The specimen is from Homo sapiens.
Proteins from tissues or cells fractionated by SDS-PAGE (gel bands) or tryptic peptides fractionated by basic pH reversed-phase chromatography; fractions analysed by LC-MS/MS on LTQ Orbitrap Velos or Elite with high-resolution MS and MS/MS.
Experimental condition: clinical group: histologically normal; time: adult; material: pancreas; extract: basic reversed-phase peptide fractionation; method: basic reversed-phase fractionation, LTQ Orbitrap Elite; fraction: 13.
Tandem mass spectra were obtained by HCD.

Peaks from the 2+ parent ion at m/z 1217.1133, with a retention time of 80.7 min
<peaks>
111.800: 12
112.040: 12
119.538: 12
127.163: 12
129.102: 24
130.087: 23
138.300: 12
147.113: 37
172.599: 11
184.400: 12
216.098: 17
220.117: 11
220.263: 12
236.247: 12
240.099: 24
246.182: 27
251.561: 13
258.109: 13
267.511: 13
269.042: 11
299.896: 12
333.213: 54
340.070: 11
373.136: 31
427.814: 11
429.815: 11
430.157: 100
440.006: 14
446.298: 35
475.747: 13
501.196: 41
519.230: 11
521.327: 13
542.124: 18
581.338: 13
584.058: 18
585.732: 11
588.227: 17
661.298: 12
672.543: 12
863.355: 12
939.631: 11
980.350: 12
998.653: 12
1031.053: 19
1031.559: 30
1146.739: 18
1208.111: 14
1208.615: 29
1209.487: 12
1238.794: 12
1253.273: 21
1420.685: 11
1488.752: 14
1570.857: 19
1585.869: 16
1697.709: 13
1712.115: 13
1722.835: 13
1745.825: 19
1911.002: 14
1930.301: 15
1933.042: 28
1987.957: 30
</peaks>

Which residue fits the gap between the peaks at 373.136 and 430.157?
Measured gap 57.021 versus residue mass 57.021: a match to glycine (G).

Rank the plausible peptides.
(ac)-SQDGASQFQEVIRQELELSVK
How sure: 99%

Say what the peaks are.
y1-18 129.102 | y1-17 130.087 | y1 147.113 | int(SQ) 216.098 | b2-18 240.099 | y2 246.182 | b2 258.109 | y3 333.213 | b3 373.136 | b4 430.157 | y4 446.298 | b5 501.196 | b6 588.227 | b8 863.355 | y18^2 1031.053 | y18^2 M+1 1031.559 | prec-18^2 1208.111 | prec-17^2 1208.615 | b15 1745.825 | y16 1933.042

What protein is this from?
UTP--glucose-1-phosphate uridylyltransferase (UGP2, Q16851), residues 13 to 33.